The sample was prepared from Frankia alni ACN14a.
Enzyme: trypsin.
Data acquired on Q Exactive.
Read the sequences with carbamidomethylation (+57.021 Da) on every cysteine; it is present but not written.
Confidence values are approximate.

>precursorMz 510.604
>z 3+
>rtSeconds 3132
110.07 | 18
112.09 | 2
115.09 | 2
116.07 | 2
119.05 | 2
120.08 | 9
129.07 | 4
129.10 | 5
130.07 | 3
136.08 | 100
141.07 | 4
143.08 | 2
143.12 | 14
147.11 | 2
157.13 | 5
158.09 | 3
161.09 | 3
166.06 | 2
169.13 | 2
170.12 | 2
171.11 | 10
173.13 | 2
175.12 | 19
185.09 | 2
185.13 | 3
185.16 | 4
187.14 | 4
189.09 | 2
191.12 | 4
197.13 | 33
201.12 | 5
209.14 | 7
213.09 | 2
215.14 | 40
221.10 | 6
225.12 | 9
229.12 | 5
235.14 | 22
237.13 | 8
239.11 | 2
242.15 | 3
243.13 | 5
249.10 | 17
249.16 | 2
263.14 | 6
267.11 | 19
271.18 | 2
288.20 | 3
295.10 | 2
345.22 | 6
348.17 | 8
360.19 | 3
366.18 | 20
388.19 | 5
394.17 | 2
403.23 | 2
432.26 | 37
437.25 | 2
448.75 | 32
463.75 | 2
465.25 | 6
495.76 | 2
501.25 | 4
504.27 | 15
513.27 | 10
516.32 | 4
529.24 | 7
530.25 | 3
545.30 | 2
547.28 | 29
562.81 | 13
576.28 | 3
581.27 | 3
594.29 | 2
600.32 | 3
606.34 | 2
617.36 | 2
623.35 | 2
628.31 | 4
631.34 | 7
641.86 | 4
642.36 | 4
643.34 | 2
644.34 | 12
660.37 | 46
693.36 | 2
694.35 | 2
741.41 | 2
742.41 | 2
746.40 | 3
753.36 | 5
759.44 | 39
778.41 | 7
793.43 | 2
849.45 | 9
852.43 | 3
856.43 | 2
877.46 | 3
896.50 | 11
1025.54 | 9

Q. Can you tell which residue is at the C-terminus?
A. R = arginine.

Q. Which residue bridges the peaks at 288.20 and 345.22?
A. It works out to 57.02, which fits glycine (G) (residue mass 57.02).

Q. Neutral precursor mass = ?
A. 1528.790 Da, calculated as (m/z − 1.00728) × 3.

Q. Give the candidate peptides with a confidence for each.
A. ELYVEHVLDSGLR
Estimated confidence: high, 99%
Also possible: nothing close

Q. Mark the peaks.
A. imm H 110.07, imm R-NH3 112.09, imm Y 136.08, int(GL-CO) 143.12, y1-NH3 158.09, int(GL) 171.11, y1 175.12, int(VE-CO) 201.12, int(HV-CO) 209.14, a2 215.14, b2-H2O 225.12, int(VE) 229.12, int(YV-CO) 235.14, int(HV) 237.13, int(EH-CO) 239.11, b2 243.13, int(EH-H2O) 249.10, int(YV) 263.14, int(EH) 267.11, y2-NH3 271.18, y2 288.20, y3 345.22, int(VEH-H2O) 348.17, int(VEH) 366.18, b3-H2O 388.19, y4 432.26, y8 2+ 448.75, int(VEHV) 465.25, y9-H2O 2+ 504.27, y9 2+ 513.27, int(YVEH) 529.24, y5 547.28, y10 2+ 562.81, y6-H2O 642.36, y6-NH3 643.34, y11 2+ 644.34, y6 660.37, y7-NH3 742.41, b6-H2O 753.36, y7 759.44, b7-H2O 852.43, y8 896.50, y9 1025.54

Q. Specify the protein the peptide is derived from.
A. PD-(D/E)XK endonuclease-like domain-containing protein (FRAAL2865, Q0RLU5), residues 165 to 177.

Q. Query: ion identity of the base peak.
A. At m/z 136.08 the ion is imm Y, which denotes the immonium ion of tyrosine.